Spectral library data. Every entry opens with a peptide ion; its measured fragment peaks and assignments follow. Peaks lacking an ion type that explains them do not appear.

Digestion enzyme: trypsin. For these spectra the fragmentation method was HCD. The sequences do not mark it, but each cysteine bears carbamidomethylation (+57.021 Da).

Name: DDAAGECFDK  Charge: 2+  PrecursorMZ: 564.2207
147.112 : 32.2% y1
203.066 : 34.0% a2
231.061 : 90.7% b2
262.141 : 21.0% y2
274.103 : 5.0% a3
302.098 : 68.9% b3
347.100 : 7.5% int. GEC
409.208 : 18.8% y3
423.132 : 7.7% int. CFD
737.298 : 7.2% y6-H2O
755.304 : 100.0% y6
826.346 : 63.4% y7
897.379 : 32.2% y8
P(correct): 99%

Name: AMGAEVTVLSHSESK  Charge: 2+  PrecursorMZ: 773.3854
175.090 : 27.1% a2
201.087 : 10.3% int. AE
203.085 : 20.4% b2
234.146 : 12.6% y2
258.108 : 16.2% int. GAE
260.107 : 56.4% b3
331.143 : 14.9% b4
674.310 : 32.7% y6
787.398 : 54.7% y7
886.467 : 57.6% y8
987.511 : 100.0% y9
1086.573 : 57.9% y10
1215.621 : 24.5% y11
1343.697 : 27.1% y13
P(correct): 99%